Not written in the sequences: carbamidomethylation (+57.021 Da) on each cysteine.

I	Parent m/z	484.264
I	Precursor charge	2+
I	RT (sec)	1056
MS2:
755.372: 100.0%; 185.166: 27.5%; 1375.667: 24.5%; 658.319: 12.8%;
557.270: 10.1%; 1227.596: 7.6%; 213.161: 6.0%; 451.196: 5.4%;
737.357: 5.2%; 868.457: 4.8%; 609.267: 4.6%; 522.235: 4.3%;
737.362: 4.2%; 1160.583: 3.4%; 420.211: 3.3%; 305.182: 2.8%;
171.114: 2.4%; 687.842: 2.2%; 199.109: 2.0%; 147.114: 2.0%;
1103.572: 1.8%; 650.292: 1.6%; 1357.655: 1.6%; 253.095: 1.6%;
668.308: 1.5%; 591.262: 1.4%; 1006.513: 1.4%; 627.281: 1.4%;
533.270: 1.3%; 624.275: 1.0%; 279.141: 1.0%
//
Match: VLPTHDASK, confident, 99%
Mods: none; Molecular formula: C42H70N12O14; Theoretical neutral mass: 966.5134 Da; Matched intensity: 78%; Bonds covered: 7 of 8; Precursor neutral mass: 966.513 Da; Residues the ladder does not order: A7-S8
Fragment matches:
m/z 147.114: y1
m/z 171.114: int(PT-CO)
m/z 185.166: a2
m/z 199.109: int(PT)
m/z 213.161: b2
m/z 253.095: int(HD)
m/z 279.141: y5^2
m/z 305.182: y3
m/z 420.211: y4
m/z 451.196: int(PTHD)
m/z 522.235: int(PTHDA)
m/z 557.270: y5
m/z 609.267: int(PTHDAS)
m/z 658.319: y6
m/z 737.357: y7-H2O
m/z 755.372: y7
m/z 868.457: y8

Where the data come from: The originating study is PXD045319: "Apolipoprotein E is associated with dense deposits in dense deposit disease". This sample is of Homo sapiens origin. The sample: material: laser-microdissected glomeruli (FFPE kidney biopsy); clinical group: C3 glomerulonephritis. For digestion, trypsin was used.